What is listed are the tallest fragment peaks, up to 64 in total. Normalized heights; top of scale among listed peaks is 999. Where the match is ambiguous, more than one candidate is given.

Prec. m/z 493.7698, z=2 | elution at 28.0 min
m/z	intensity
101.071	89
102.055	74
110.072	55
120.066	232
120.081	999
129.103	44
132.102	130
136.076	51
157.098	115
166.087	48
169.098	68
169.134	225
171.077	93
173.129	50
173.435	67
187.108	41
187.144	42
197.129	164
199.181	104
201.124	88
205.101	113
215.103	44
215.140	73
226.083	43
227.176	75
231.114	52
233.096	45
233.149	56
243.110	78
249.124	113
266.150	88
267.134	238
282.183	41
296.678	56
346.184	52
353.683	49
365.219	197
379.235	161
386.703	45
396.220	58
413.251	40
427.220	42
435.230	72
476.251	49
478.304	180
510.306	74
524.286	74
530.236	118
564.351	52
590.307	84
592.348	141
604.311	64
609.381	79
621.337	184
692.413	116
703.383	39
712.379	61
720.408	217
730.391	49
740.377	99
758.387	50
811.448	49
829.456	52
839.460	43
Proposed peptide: VPPALNQFT
ID confidence: confident
Formula: C46H71N11O13
Precursor mass error: +1.8 ppm
Share of listed intensity explained: 59%
Cleavages seen: 6 of 8
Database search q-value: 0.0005
Termini: one end was not made by the enzyme
Residues the ladder does not order: V1-P2, P3-A4
Marked peaks:
101.071 Q immonium
102.055 y1-H2O
120.066 y1
120.081 F immonium
169.098 PA internal
169.134 a2
197.129 b2
243.110 NQ internal
249.124 y2-H2O
266.150 PPA internal
267.134 y2
282.183 PAL internal
365.219 b4
379.235 PPAL internal
478.304 b5
524.286 PALNQ internal
564.351 a6
592.348 b6
604.311 y5-H2O
621.337 PPALNQ internal
692.413 a7
703.383 b7-NH3
720.408 b7

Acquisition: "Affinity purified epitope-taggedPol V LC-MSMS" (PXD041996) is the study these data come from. Organism(s): Arabidopsis thaliana. Sample conditions: strain: T87 cell line; material: cultured cells; genotype: stably expressing 3xFLAG-10xHis-NRPE1 and GFP; extract: anti-FLAG affinity purified Pol V complex; medium: JPL3 medium. Protein cleavage by trypsin. Instrument = Q Exactive; fragmentation = HCD.